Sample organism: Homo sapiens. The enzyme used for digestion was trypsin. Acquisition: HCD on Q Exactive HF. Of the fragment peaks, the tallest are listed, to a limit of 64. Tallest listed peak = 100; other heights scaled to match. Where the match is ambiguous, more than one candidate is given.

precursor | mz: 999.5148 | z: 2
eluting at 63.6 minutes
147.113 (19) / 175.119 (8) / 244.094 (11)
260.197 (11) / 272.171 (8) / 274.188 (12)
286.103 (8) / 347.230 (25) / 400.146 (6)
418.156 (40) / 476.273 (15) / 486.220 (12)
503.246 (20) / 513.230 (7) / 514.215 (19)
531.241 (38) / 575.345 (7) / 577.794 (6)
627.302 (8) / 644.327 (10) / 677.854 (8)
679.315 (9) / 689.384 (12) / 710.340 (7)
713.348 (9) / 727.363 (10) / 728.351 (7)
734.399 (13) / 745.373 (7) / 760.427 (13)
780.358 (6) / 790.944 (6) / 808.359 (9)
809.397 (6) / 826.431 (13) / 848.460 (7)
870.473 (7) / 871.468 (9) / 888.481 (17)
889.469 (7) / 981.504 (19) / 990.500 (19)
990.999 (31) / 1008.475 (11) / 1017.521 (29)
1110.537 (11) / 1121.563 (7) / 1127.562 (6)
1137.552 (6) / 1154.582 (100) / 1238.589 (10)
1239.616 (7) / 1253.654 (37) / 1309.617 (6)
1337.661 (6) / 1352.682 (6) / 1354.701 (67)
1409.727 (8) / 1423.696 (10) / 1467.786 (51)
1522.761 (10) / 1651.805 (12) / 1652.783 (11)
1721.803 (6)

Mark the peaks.
| m/z | ion |
|---|---|
| 147.113 | y1 |
| 260.197 | y2 |
| 347.230 | y3 |
| 476.273 | y4 |
| 575.345 | y5 |
| 689.384 | y6 |
| 760.427 | y7 |
| 888.481 | y8 |
| 1017.521 | y9 |
| 1154.582 | y10 |
| 577.794 | y10^2 |
| 1253.654 | y11 |
| 1354.701 | y12 |
| 677.854 | y12^2 |
| 1467.786 | y13 |
| 734.399 | y13^2 |
| 790.944 | y14^2 |
| 418.156 | b4 |
| 531.241 | b5 |
| 644.327 | b6 |
| 745.373 | b7 |
| 981.504 | b9 |
| 1110.537 | b10 |
| 1238.589 | b11 |
| 1423.696 | b13 |
| 1522.761 | b14 |
| 1651.805 | b15 |
| 870.473 | y8-H2O |
| 1137.552 | y10-NH3 |
| 1337.661 | y12-NH3 |
| 286.103 | b3-H2O |
| 400.146 | b4-H2O |
| 513.230 | b5-H2O |
| 514.215 | b5-NH3 |
| 627.302 | b6-NH3 |
| 727.363 | b7-H2O |
| 728.351 | b7-NH3 |
| 826.431 | b8-H2O |
| 1721.803 | b16-NH3 |
| 503.246 | a5 |
| 990.500 | prec-H2O^2 |
| 990.999 | prec-NH3^2 |
| 244.094 | int(EN) |

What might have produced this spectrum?
SSENILTVHEQANVESLK
Certainty: almost certain, 99%

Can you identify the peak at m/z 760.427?
It is y7 at m/z 760.427: the last 7 residues (ANVESLK), charge 1+.

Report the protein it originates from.
Deoxynucleotidyltransferase terminal-interacting protein 2 (DNTTIP2, Q5QJE6), residues 273 to 290.